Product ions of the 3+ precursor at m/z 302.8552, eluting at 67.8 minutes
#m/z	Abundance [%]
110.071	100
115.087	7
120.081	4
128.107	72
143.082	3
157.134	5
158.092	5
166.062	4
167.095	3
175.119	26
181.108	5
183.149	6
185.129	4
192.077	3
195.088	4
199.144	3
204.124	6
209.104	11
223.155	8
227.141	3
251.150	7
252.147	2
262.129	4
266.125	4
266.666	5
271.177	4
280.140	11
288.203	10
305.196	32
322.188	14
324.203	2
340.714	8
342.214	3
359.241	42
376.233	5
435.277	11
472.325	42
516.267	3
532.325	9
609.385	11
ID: (ac)-LAAHIALR
ID confidence: 0.85
Modified residues: acetylation on the N-terminus; Precursor mass error: -1.0 ppm; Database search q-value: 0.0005; Organism: Bombyx mori; Measured neutral mass: 905.544 Da; Order not shown by the fragments: none
Identified fragments: 110.07 -> imm. H | 115.09 -> AA-CO internal | 128.11 -> a1 | 143.08 -> AA internal | 157.13 -> IA-CO internal | 158.09 -> y1-NH3 | 175.12 -> y1 | 181.11 -> AH-CO internal | 185.13 -> IA internal | 199.14 -> a2 | 209.10 -> AH internal | 223.16 -> HI-CO internal | 227.14 -> b2 | 251.15 -> HI internal | 271.18 -> y2-NH3 | 280.14 -> AAH internal | 288.20 -> y2 | 305.20 -> y5++ | 322.19 -> AHI internal | 340.71 -> y6++ | 342.21 -> y3-NH3 | 359.24 -> y3 | 376.23 -> y7++ | 472.33 -> y4 | 609.39 -> y5

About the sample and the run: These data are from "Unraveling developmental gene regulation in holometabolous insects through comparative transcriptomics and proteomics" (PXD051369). The sample is from Bombyx mori. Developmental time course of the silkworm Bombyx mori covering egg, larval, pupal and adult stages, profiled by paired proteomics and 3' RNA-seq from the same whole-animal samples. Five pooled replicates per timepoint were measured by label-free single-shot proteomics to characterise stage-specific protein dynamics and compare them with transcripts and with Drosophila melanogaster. The protease here was trypsin. These are HCD spectra acquired on Orbitrap Exploris 480.